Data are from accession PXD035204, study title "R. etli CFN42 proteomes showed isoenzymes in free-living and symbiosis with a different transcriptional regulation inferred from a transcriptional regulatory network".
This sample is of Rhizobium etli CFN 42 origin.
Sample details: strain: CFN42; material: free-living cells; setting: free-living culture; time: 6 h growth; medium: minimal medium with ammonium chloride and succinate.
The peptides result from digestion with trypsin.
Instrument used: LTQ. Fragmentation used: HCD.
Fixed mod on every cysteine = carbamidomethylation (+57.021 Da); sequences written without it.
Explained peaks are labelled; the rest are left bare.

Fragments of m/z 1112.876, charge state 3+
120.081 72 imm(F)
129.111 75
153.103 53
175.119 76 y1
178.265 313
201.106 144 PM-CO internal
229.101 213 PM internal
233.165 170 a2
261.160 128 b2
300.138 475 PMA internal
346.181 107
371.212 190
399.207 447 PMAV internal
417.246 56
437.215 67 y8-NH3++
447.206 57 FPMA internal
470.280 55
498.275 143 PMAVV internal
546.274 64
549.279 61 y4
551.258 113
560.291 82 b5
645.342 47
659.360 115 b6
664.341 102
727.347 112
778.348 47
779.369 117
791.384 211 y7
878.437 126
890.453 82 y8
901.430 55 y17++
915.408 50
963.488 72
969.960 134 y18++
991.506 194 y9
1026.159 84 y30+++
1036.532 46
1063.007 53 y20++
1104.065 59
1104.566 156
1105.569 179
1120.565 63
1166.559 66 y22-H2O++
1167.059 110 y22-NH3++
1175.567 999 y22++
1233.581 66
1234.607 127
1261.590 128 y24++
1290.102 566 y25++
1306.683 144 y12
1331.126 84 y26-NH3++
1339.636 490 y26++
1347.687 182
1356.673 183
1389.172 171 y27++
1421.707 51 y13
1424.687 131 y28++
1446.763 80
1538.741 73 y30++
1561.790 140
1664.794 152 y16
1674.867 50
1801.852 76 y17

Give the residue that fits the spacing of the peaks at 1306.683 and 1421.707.
The gap comes to 115.024. The residue that fits is aspartate (D), residue mass 115.027.

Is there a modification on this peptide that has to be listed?
None.

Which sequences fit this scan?
IFPMAVVGGDPQSVHHGGEDTTLTVGANCTIR
Estimated confidence: firm
Next best: none found